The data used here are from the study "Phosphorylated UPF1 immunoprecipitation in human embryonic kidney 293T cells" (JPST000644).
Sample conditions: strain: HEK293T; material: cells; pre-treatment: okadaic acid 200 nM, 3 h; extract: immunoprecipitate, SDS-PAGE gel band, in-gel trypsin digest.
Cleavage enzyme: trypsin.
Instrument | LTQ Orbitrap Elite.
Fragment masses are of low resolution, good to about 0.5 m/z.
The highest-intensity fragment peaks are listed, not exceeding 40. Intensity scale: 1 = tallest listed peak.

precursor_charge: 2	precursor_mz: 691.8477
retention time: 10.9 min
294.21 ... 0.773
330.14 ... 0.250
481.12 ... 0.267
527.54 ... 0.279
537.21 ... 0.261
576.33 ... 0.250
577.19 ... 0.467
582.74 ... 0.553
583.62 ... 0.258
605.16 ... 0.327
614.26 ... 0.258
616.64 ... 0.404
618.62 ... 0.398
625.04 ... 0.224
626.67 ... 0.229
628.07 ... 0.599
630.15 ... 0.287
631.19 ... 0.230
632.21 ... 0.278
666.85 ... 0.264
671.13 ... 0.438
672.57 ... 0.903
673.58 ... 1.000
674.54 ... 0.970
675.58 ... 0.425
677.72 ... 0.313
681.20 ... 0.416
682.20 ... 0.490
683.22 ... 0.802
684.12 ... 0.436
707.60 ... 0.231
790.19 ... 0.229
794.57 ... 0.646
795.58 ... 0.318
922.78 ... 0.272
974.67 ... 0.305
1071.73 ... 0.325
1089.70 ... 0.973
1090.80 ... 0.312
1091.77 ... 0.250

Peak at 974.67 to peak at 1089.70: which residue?
The spacing of 115.03 matches aspartate (D), whose residue mass is 115.03.

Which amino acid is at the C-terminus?
Lysine, i.e. K.

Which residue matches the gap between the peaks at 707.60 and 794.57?
The gap comes to 86.97. The residue that fits is serine (S), residue mass 87.03.

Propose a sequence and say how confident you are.
AEEMKSGLKDFK
Probability: 0.99

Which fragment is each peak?
1089.70,b10
683.22,precursor-H2O(2+)
294.21,y2
794.57,y7
795.58,y7 M+1
1090.80,b10 M+1
974.67,b9
527.54,y9(2+)
922.78,y8
537.21,y4
330.14,b3
707.60,y6

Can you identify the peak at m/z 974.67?
The peak at m/z 974.67 is b9: the first 9 residues (AEEMKSGLK), charge 1+.